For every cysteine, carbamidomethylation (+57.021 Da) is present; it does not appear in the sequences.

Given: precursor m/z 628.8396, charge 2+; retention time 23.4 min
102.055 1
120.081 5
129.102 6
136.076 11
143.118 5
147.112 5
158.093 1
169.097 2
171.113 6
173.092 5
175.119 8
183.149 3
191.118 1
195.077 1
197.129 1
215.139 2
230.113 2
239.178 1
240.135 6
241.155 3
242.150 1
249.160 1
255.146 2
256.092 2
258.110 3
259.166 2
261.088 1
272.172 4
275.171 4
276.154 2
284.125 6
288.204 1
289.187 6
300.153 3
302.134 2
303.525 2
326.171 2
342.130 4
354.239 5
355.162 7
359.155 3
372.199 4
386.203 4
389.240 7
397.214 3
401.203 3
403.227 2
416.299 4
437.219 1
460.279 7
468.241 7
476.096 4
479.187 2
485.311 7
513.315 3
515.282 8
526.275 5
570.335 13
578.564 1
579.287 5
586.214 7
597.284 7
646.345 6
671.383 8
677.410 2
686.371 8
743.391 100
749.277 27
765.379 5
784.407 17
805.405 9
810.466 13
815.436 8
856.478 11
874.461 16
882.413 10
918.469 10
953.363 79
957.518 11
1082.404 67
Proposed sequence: VAETLPADALEK
Reliability: secure, 99%
PTMs: none; Molecular formula: C55H93N13O20; Calculated mass: 1255.6660 Da; Error: -1.1 ppm; Intensity explained: 32%; Bonds covered: 9 of 11; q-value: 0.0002; From protein: NAD(P)H dehydrogenase (quinone) (CHLRE_10g456000v5, A8I0H0); Residues the ladder does not order: V1-A2, A7-D8
Peaks accounted for: Imm-E = 102.055 | y1-H2O = 129.102 | a2 = 143.118 | y1 = 147.112 | b2 = 171.113 | int. ADA = 258.110 | y2 = 276.154 | int. PAD = 284.125 | b3 = 300.153 | int. AET = 302.134 | int. PADA = 355.162 | y7²⁺ = 372.199 | y3 = 389.240 | b4 = 401.203 | y4 = 460.279 | int. PADAL = 468.241 | int. PADALE = 597.284 | y6 = 646.345 | y7 = 743.391 | y8 = 856.478 | y9 = 957.518

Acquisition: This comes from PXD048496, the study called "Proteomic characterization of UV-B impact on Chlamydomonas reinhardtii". The sample originates from Chlamydomonas reinhardtii. Conditions of this sample: material: cells, membrane-enriched pellet; treatment: UV-B; time: 16 h; medium: High Salt Medium. Protein digestion was performed with trypsin. Measured on Q Exactive HF.